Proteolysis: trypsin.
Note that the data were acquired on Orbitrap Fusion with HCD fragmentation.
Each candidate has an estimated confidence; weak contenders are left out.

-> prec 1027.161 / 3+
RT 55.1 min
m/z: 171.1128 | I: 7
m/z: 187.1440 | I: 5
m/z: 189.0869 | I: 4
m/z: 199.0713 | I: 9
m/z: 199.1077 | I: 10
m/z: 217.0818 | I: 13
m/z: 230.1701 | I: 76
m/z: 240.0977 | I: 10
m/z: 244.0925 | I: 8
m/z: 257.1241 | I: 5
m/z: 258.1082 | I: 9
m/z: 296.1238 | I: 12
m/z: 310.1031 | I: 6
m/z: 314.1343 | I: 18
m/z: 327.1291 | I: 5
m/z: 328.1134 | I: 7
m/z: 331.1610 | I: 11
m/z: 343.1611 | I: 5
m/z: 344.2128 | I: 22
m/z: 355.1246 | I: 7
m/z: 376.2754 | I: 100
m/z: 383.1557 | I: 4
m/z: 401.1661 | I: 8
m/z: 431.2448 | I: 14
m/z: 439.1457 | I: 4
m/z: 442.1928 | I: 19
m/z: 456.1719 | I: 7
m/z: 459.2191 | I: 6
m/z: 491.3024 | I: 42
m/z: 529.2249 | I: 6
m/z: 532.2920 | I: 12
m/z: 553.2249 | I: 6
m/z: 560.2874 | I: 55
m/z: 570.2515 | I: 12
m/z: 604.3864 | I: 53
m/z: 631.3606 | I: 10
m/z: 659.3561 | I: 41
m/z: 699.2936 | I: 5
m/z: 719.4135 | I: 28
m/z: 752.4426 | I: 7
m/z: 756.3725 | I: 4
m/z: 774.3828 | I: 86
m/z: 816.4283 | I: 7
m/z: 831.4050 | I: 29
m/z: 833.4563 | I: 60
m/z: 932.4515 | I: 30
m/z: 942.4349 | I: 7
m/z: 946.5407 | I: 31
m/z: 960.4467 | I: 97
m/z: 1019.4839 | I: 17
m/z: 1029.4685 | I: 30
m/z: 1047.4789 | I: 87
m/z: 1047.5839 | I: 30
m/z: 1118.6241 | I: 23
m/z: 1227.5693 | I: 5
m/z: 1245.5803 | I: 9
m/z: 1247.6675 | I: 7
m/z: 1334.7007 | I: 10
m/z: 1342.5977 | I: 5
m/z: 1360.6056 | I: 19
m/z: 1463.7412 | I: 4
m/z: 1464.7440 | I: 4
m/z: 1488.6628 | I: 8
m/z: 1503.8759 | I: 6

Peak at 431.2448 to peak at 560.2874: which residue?
The peaks are 129.0426 apart, matching glutamate (E) with residue mass 129.0426.

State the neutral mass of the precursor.
3078.461 Da, where the mass equals 3 times (m/z − 1.00728).

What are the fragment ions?
int PT-28 171.1128
int SE-28 189.0869
int SE-18 199.0713
int PT 199.1077
int SE 217.0818
whole tag 230.1701
int QE-18 240.0977
int DQ 244.0925
int QQ 257.1241
int QE 258.1082
int ESP-18 296.1238
int ESP 314.1343
int LND 343.1611
b1 344.2128
y1 376.2754
int EVDG 401.1661
b2 431.2448
int PTDQ 442.1928
y2 491.3024
a3 532.2920
b3 560.2874
int PTDQQ 570.2515
y3 604.3864
a4 631.3606
b4 659.3561
int PTDQQE 699.2936
y4 719.4135
b5-18 756.3725
b5 774.3828
y5-17 816.4283
b6 831.4050
y5 833.4563
a7 932.4515
b7-18 942.4349
y6 946.5407
b7 960.4467
a8 1019.4839
b8-18 1029.4685
b8 1047.4789
y7 1047.5839
y8 1118.6241
b10-18 1227.5693
b10 1245.5803
y9 1247.6675
y10 1334.7007
b11-18 1342.5977
b11 1360.6056
y11 1463.7412
y11 isotope 1464.7440
b12 1488.6628

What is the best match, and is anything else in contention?
[+229.1629]-NSEVDGESPTDQQESEATLNDLDK[+229.1629]
How sure: secure, 99%
Could also be: nothing close

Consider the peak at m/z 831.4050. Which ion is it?
The peak at m/z 831.4050 is assigned to b6, which represents the first 6 residues (NSEVDG), charge 1+.

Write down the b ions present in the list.
b1, b2, b3, b4, b5, b6, b7, b8, b10, b11 and b12.